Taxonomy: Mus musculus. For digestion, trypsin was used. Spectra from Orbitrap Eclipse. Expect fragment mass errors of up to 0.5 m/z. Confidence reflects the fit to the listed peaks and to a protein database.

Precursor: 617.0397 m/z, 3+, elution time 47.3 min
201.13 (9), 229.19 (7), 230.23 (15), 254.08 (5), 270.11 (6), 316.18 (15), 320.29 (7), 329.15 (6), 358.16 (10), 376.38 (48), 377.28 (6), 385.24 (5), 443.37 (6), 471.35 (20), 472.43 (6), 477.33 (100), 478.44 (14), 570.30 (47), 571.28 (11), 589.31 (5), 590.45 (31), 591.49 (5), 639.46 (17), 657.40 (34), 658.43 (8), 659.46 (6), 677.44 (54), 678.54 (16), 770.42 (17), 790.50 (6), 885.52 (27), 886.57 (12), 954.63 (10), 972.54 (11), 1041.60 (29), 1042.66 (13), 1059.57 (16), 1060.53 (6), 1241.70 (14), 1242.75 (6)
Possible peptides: {"[+229.1629]-QLVSLDSSLSITK[+229.1629]": 0.99}
PTMs: a TMT 6/10/11-plex tag on the N-terminus and a TMT 6/10/11-plex tag on K13
Formula: C76[13C]8H147N17[15N]2O26
Theoretical neutral mass: 1848.0974 Da
Precursor mass error: -0.1 ppm
Matched intensity: 87%
Protein: NPC1-like intracellular cholesterol transporter 1 (Npc1l1, Q6T3U4)
Organism: Mus musculus
Labelled peaks: {"376.38": "y1", "477.33": "y2", "590.45": "y3", "677.44": "y4", "790.50": "y5", "358.16": "b1", "471.35": "b2", "570.30": "b3", "657.40": "b4", "770.42": "b5", "885.52": "b6", "972.54": "b7", "1059.57": "b8", "639.46": "b4-H2O", "954.63": "b7-H2O", "1041.60": "b8-H2O", "1241.70": "b10-H2O", "377.28": "y1 isotope", "472.43": "b2 isotope", "478.44": "y2 isotope", "571.28": "b3 isotope", "591.49": "y3 isotope", "658.43": "b4 isotope", "678.54": "y4 isotope", "886.57": "b6 isotope", "1042.66": "b8-H2O isotope", "1060.53": "b8 isotope", "1242.75": "b10-H2O isotope"}